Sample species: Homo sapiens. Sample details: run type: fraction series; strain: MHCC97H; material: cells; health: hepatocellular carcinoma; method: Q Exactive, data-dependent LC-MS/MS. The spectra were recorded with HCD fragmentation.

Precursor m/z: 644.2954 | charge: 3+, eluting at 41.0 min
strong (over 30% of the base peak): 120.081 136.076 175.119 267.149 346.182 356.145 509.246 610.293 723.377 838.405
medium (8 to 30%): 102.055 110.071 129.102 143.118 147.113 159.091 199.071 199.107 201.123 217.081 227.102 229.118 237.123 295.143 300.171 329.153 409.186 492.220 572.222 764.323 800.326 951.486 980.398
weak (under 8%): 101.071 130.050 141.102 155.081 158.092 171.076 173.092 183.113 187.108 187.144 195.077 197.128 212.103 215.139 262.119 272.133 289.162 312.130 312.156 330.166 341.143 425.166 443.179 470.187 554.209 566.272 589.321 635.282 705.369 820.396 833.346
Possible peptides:
#1 FFNPEESELDLTYGNR, firm
Mods: none; Theoretical neutral mass: 1929.8745 Da; Precursor mass error: -5.2 ppm; Protein: Glucose-6-phosphate 1-dehydrogenase (G6PD, P11413); Location: 412-427; Measured neutral mass: 1929.864 Da; Order not fixed by the main ion series: P4-E5, S7-E8
Marked peaks: immonium F (120.081) | y5 (610.293) | y4 (509.246) | y3 (346.182) | a2 (267.149) | y6 (723.377) | y7 (838.405) | immonium Y (136.076) | y1 (175.119) | int. PEE (356.145) | int. LD-CO (201.123) | immonium E (102.055) | int. PE (227.102) | b2 (295.143) | int. LD (229.118) | b3 (409.186) | int. ES (217.081) | int. PE-CO (199.107) | b6 (764.323) | int. ES-H2O (199.071) | y8 (951.486) | int. PEESE (572.222) | y4-NH3 (492.220) | b8 (980.398) | y3-NH3 (329.153) | int. FN (262.119) | y1-NH3 (158.092) | y6-H2O (705.369) | int. PEES (443.179) | int. NP (212.103) | int. NPE (341.143) | int. SEL (330.166) | int. LT-H2O (197.128) | b7-H2O (833.346) | int. LT (215.139) | int. LT-CO (187.144) | y2-NH3 (272.133) | int. SEL-H2O (312.156) | y7-H2O (820.396) | b5 (635.282) | int. NPEE (470.187) | y2 (289.162)